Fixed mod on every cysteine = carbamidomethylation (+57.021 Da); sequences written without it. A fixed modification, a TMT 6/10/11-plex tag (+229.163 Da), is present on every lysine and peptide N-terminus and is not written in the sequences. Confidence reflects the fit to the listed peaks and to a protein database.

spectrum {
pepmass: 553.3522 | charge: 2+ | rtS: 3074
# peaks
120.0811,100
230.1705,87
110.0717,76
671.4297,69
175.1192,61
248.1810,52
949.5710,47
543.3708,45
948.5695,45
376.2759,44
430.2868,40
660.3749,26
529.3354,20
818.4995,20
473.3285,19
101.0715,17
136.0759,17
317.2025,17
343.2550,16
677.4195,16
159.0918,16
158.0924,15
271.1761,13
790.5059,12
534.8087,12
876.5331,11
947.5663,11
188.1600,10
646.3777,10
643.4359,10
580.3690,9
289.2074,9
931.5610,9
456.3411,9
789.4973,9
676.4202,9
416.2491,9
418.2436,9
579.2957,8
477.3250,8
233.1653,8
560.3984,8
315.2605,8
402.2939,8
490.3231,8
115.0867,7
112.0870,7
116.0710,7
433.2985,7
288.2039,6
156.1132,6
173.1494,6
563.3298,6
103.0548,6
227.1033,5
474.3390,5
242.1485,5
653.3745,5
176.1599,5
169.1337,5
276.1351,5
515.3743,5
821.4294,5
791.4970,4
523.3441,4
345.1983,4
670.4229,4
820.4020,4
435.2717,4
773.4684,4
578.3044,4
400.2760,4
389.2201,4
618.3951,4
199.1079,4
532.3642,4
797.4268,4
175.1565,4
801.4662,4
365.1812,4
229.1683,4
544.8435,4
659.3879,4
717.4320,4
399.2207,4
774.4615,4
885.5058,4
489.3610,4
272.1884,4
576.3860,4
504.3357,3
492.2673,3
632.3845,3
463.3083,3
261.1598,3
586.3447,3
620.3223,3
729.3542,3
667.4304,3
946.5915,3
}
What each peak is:
- 175.1192: y1 +R
- 288.2039: y2 +L
- 435.2717: y3 +F
- 563.3298: y4 +Q
- 676.4202: y5 +L
- 789.4973: y6 +L
- 317.2025: b1 +S
- 430.2868: b2 +L
- 543.3708: b3 +L
- 671.4297: b4 +Q
- 818.4995: b5 +F
- 158.0924: y1-NH3
- 271.1761: y2-NH3
- 418.2436: y3-NH3
- 659.3879: y5-NH3
- 801.4662: b5-NH3
- 289.2074: a1
- 402.2939: a2
- 515.3743: a3
- 643.4359: a4
- 790.5059: a5
- 389.2201: LQF internal
- 101.0715: immonium Q
- 112.0870: immonium R-NH3
- 120.0811: immonium F
- 230.1705: whole tag
Call: SLLQFLR, confident
Elemental formula: C49[13C]4H89N12[15N]O12 | Theoretical neutral mass: 1104.6858 Da | Mass error: +3.6 ppm | Backbone bonds with an ion: 6 of 6 | Protein match: 5'-deoxynucleotidase HDDC2 (HDDC2, Q7Z4H3) | Taxon: Homo sapiens | Observed mass: 1104.690 Da | Residues the ladder does not order: none

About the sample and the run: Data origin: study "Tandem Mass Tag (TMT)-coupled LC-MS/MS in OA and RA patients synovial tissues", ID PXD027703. Sample: Homo sapiens. Sample details: run type: fraction series; material: synovial tissue; mixed groups: rheumatoid arthritis pools and osteoarthritis pools; extract: high pH reversed-phase peptide fraction. Protein cleavage by trypsin. Setup: Q Exactive, HCD.